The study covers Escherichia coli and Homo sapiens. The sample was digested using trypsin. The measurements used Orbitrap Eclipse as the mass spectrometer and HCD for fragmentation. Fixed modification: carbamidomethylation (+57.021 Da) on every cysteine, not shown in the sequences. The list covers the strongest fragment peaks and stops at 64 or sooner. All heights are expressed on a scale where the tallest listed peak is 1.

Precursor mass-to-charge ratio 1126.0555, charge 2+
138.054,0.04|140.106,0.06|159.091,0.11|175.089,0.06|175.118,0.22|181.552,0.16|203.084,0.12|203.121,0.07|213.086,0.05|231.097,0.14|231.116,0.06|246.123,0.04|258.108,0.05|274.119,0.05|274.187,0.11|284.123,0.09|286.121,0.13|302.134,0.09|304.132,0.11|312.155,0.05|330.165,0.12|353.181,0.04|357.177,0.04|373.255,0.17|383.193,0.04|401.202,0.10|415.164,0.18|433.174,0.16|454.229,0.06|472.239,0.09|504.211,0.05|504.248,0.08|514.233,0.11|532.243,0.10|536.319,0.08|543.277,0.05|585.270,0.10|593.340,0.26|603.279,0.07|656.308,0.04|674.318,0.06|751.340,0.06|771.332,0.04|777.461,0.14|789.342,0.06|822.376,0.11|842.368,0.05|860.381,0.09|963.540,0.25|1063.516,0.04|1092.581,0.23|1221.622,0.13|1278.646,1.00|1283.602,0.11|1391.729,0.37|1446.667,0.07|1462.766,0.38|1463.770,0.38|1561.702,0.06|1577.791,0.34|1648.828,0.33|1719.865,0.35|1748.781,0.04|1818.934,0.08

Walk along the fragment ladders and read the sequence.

Taking the precursor at m/z 1126.0555 with its charge of 2+, we get a neutral mass of 2250.096 Da.

Reading from the C-terminal end, the y series starts at water plus a proton (19.018):
y1 175.118: +156.100 = R
y2 274.187: +99.069 = V
y3 373.255: +99.068 = V
y4 536.319: +163.064 = Y
y5 593.340: +57.021 = G
y? 777.461: +184.121 = a mass that would fit A + L/I
y? 963.540: +186.079 = W
y? 1092.581: +129.041 = E
y? 1221.622: +129.041 = E
y? 1278.646: +57.024 = G
y? 1391.729: +113.083 = L/I
y? 1462.766: +71.037 = A
y? 1577.791: +115.025 = D
y? 1648.828: +71.037 = A
y? 1719.865: +71.037 = A
y? 1818.934: +99.069 = V
From the last y ion to the intact peptide (MH+): 432.17 = residues left unassigned

Take a proton (1.007) as the start and read the b series from the N-terminus:
b2 203.084: +202.077 = a mass that would fit A + M, or D + S, or T + T
b3 304.132: +101.048 = T
b4 433.174: +129.042 = E
b5 532.243: +99.069 = V
b6 603.279: +71.036 = A
b7 674.318: +71.039 = A
b8 789.342: +115.024 = D
b9 860.381: +71.039 = A

So far the sequence reads <202.077>TEVAADALGEEW<184.121>GYVVR, with masses in place of the unread parts. Each L may be isoleucine.

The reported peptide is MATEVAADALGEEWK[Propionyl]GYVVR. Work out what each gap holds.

- MA: calculated 202.078, observed 202.077
- K[Propionyl]: calculated 184.121, observed 184.121
Its calculated mass is 2250.099 Da, and the precursor gives 2250.096.

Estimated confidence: 0.90
Matched peaks: 175.118 y1 +R | 274.187 y2 +V | 373.255 y3 +V | 536.319 y4 +Y | 593.340 y5 +G | 777.461 y6 +K[Propionyl] | 963.540 y7 +W | 1092.581 y8 +E | 1221.622 y9 +E | 1278.646 y10 +G | 1391.729 y11 +L | 1462.766 y12 +A | 1577.791 y13 +D | 1648.828 y14 +A | 1719.865 y15 +A | 1818.934 y16 +V | 203.084 b2 +MA | 304.132 b3 +T | 433.174 b4 +E | 532.243 b5 +V | 603.279 b6 +A | 674.318 b7 +A | 789.342 b8 +D | 860.381 b9 +A | 286.121 b3-H2O | 415.164 b4-H2O | 514.233 b5-H2O | 585.270 b6-H2O | 656.308 b7-H2O | 771.332 b8-H2O | 842.368 b9-H2O | 175.089 a2 | 504.248 a5 | 213.086 int(TE-H2O) | 231.097 int(TE) | 258.108 int(AAD) | 284.123 int(ATE-H2O) | 302.134 int(ATE) | 312.155 int(TEV-H2O) | 330.165 int(TEV) | 357.177 int(VAAD) | 401.202 int(ATEV) | 159.091 Imm-W | 1463.770 y12 M+1